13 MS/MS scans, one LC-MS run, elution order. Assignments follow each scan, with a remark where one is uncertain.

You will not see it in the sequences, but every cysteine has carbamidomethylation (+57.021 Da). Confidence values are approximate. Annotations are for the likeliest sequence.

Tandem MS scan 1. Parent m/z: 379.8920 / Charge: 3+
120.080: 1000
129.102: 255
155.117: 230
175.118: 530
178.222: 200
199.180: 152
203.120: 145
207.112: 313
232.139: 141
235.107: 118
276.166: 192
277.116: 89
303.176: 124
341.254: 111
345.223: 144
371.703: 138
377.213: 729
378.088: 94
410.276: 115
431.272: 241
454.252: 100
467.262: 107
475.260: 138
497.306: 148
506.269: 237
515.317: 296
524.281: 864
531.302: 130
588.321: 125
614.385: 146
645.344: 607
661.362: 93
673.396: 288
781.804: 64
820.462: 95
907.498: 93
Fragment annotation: 175.118 [y1 +R], 276.166 [y2 +T], 377.213 [y3 +T], 524.281 [y4 +F], 341.254 [b3 +KLV], 515.317 [b5 +SS], 614.385 [b6 +V], 506.269 [y4-H2O], 303.176 [y5-H2O++], 410.276 [b4-H2O], 497.306 [b5-H2O], 120.080 [imm. F]
Candidate peptides:
#1 KLVSSVFTTR, firm

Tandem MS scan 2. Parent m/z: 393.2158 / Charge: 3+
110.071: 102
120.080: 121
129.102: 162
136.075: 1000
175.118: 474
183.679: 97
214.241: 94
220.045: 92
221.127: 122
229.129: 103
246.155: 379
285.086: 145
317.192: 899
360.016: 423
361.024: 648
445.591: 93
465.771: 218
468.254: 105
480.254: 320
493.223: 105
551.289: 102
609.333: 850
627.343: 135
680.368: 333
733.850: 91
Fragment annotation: 175.118 [y1 +R], 246.155 [y2 +A], 317.192 [y3 +A], 480.254 [y4 +Y], 551.289 [y5 +A], 468.254 [y8++ +RLD], 627.343 [b5], 229.129 [y2-NH3], 609.333 [b5-H2O], 680.368 [b6-H2O], 136.075 [imm. Y]
Candidate peptides:
#1 ELRLDAYAAR, firm

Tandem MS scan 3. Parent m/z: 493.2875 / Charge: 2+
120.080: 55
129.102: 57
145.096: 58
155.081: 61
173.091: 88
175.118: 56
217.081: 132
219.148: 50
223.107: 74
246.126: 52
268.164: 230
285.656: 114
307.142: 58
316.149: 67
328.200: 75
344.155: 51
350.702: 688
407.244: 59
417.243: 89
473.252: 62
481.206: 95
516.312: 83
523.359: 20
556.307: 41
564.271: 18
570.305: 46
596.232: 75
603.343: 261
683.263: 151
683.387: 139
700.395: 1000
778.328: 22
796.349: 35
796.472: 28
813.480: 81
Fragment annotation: 175.118 [y1 +R], 417.243 [y3 +IE], 516.312 [y4 +V], 603.343 [y5 +S], 700.395 [y6 +P], 350.702 [y6++], 813.480 [y7 +L], 407.244 [y7++], 173.091 [b2 +AT], 155.081 [b2-H2O], 268.164 [b3-H2O], 145.096 [a2]
Candidate peptides:
#1 ATLPSVIER, firm
Probable second peptide in the scan: CLKAPILSDSSCK/3 at m/z 493.58, with 307.142 [y2], 473.252 [b4], 481.206 [y4], 570.305 [b5], 596.232 [y5], 683.263 [y6], 683.387 [b6], 796.349 [y7], 796.472 [b7]

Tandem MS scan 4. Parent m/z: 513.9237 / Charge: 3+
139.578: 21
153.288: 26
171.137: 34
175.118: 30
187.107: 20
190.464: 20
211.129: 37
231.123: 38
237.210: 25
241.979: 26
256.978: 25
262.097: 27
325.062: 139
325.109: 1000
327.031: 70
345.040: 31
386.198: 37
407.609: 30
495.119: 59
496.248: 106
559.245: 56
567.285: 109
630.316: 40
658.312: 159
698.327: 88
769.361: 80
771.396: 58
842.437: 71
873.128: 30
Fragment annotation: 175.118 [y1 +R], 496.248 [y4 +SAY], 567.285 [y5 +A], 698.327 [y6 +M], 769.361 [y7 +A], 559.245 [b5], 658.312 [b6 +V], 771.396 [b7 +I], 386.198 [b7++], 842.437 [b8 +A], 630.316 [a6]
Candidate peptides:
#1 TRDDAVIAMASAYR, firm

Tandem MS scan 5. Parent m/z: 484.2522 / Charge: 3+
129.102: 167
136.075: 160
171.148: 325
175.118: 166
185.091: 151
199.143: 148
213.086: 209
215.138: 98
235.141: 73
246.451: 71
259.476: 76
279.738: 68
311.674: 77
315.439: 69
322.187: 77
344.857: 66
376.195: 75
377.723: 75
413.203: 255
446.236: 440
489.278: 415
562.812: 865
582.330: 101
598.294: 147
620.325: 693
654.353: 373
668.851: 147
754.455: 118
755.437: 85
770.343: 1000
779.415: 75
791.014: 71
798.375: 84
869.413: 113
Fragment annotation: 175.118 [y1 +R], 311.674 [y4++ +QYR], 376.195 [y5++ +E], 489.278 [y7++ +IL], 562.812 [y8++ +F], 620.325 [y9++ +D], 668.851 [y10++ +P], 446.236 [y10+++], 136.075 [imm. Y]
Candidate peptides:
#1 GGPDFILEQYRR, firm

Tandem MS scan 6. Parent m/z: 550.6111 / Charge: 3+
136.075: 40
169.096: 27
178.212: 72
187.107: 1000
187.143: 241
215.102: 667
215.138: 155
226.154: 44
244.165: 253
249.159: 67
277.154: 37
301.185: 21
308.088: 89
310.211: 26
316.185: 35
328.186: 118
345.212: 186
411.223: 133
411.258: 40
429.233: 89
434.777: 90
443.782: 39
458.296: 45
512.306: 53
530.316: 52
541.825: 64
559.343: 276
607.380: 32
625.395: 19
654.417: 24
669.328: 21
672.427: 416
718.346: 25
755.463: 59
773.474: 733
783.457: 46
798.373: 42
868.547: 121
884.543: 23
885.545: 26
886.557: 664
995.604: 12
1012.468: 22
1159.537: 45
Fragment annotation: 669.328 [y5], 798.373 [y6 +E], 1012.468 [y8 +DV], 1159.537 [y9 +F], 718.346 [y11++ +YL], 215.138 [b2 +TI], 187.143 [a2], 136.075 [imm. Y]
Candidate peptides:
#1 TIYLFDVELDHER, good

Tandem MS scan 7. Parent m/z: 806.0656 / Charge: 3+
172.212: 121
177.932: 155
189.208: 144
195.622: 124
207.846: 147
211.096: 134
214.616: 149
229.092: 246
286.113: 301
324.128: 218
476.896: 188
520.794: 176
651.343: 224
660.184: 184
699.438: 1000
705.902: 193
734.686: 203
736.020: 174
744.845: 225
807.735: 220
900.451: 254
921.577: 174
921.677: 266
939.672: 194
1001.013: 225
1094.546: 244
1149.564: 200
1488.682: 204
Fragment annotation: 1149.564 [y10], 1488.682 [y13 +SHD], 744.845 [y13++], 900.451 [y16++ +VVI], 1094.546 [y20++], 229.092 [b2 +NN], 286.113 [b3 +G]
Candidate peptides:
#1 NNGMTVVVISHDFTGLEGLCPR, tentative

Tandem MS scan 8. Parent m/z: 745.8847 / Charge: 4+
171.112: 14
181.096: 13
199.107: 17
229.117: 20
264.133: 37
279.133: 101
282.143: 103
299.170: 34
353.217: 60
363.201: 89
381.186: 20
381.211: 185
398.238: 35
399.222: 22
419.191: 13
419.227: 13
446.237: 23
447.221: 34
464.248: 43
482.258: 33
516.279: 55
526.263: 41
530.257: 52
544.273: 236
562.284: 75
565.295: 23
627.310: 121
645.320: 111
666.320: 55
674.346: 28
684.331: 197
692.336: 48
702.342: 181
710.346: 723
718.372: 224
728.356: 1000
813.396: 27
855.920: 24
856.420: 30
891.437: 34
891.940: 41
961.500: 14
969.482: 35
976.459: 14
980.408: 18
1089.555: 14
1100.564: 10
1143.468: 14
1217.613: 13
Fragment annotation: 961.500 [y8], 1089.555 [y9 +Q], 1217.613 [y10 +Q], 855.920 [y15++], 891.437 [y16++ +A], 969.482 [y18++ +GV], 1100.564 [b12], 856.420 [y15++ isotope], 891.940 [y16++ isotope]
Candidate peptides:
#1 FGGIDVVVANAGVASYGSVQQVDPEAFKR, good

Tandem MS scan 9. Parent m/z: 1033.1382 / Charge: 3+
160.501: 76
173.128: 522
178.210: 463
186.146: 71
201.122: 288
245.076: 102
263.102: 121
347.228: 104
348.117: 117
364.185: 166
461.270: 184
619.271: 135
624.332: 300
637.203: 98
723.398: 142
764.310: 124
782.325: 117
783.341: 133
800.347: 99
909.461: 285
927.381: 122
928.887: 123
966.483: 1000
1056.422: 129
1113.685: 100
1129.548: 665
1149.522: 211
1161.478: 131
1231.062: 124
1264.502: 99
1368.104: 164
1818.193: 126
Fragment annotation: 347.228 [y3 +TVK], 461.270 [y4 +N], 624.332 [y5 +Y], 723.398 [y6 +V], 909.461 [y8 +GE], 966.483 [y9 +G], 1129.548 [y10 +Y], 1149.522 [y19++], 1231.062 [y20++ +Y], 201.122 [b2 +SL], 364.185 [b3 +Y], 800.347 [b7], 619.271 [b6-H2O], 782.325 [b7-H2O], 173.128 [a2], 245.076 [int(DE)], 263.102 [int(FD)]
Candidate peptides:
#1 SLYSDAYYTRDEFDELYGGEVYNTVK, good

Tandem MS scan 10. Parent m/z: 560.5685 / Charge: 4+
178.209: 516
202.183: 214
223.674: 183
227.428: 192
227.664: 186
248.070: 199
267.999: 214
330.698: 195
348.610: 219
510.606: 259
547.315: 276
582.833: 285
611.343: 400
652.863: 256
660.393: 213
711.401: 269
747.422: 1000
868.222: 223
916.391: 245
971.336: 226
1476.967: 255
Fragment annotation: 660.393 [y6], 330.698 [y6++], 747.422 [y7 +S], 547.315 [b11++], 582.833 [b12++ +A], 611.343 [b13++ +G], 652.863 [b14-H2O++]
Candidate peptides:
#1 IGPADKVLDLAAGTAVSTVELAK, tentative

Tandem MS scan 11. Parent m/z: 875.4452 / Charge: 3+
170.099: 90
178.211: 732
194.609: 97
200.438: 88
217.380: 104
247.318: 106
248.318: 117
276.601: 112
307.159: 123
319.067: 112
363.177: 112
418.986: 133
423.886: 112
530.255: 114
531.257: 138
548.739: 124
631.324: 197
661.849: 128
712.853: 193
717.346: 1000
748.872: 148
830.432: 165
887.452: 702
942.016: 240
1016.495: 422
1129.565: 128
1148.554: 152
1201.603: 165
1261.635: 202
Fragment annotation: 363.177 [y3 +MGR], 717.346 [y6 +PAW], 830.432 [y7 +L], 887.452 [y8 +G], 1016.495 [y9 +E], 1129.565 [y10 +I], 1261.635 [b11], 631.324 [b11++], 712.853 [b12++ +Y], 530.255 [b9-H2O++]
Candidate peptides:
#1 ITEYREPSTLAYAIEGLPAWMGR, good

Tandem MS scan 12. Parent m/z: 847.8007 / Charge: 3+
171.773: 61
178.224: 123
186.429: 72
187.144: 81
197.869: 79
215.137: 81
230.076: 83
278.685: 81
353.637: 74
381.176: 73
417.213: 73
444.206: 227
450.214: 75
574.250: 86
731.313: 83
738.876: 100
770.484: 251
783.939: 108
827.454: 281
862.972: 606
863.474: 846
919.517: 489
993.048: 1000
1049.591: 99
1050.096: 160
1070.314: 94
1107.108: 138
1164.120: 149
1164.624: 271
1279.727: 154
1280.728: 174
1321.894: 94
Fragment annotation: 770.484 [y6], 1279.727 [y11], 783.939 [y13++ +MR], 827.454 [y14++ +S], 862.972 [y15++ +A], 919.517 [y16++ +L], 993.048 [y17++ +F], 1049.591 [y18++ +L], 1164.120 [y20++ +DN], 215.137 [b2 +LT], 444.206 [b4 +DN], 187.144 [a2], 230.076 [int(DN)], 863.474 [y15++ isotope], 1050.096 [y18++ isotope], 1164.624 [y20++ isotope], 1280.728 [y11 isotope]
Candidate peptides:
#1 LTDNLFLASMRPPVTDQLIQLR, good

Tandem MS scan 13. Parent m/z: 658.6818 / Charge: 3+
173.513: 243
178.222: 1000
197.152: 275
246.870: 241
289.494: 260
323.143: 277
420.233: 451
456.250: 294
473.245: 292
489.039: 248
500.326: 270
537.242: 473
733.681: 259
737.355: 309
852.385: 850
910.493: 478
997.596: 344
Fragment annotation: 537.242 [y4], 737.355 [y6 +TV], 852.385 [y7 +D], 910.493 [b9], 473.245 [y4-CH4SO]
Candidate peptides:
#1 QQDAGLLLALVDTVTM[Oxidation]NR, tentative

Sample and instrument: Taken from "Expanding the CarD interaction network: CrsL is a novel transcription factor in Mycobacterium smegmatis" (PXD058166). The sample material stems from Mycolicibacterium smegmatis. FLAG pull-downs were used to find interaction partners of the essential transcription factor CarD and of ApeB in Mycobacterium smegmatis. Eluates from CarD-FLAG, ApeB-FLAG and untagged wild-type strains were analysed at exponential and stationary growth phase, one run each. Sample conditions: material: cells; genotype: ApeB-FLAG; treatment: anhydrotetracycline induction; dose: 10 ng/mL anhydrotetracycline; time: stationary phase (24 h); medium: Middlebrook 7H9 with 0.2% glycerol and 0.05% Tween 80; extract: anti-FLAG immunoprecipitation eluate. Digestion: trypsin. The mass spectrometer used was Orbitrap Fusion Lumos, with HCD as the fragmentation method.